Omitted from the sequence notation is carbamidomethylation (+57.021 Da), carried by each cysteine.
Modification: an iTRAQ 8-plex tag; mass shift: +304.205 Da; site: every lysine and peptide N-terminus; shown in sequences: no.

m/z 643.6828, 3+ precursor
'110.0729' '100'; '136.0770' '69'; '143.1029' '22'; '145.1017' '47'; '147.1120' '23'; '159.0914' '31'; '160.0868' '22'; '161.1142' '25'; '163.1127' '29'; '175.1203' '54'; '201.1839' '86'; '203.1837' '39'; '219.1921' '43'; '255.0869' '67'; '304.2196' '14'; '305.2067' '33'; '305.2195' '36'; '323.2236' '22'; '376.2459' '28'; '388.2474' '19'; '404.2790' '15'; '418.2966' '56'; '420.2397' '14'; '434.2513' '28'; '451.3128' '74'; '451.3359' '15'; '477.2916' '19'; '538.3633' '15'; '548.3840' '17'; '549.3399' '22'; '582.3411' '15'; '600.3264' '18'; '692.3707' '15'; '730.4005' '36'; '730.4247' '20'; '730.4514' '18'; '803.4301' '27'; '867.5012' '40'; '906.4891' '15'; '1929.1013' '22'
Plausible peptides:
1) PFIEDGVHSQNLIR, moderate
Assigned peaks: imm. H 110.0729, y1 175.1203, y7 867.5012, y7++ 434.2513, b2 549.3399, y6 730.4247, b8++ 600.3264, b5 906.4891

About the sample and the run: Sample from Arachis hypogaea. Proteolytic enzyme: trypsin. Instrument used: TripleTOF 5600.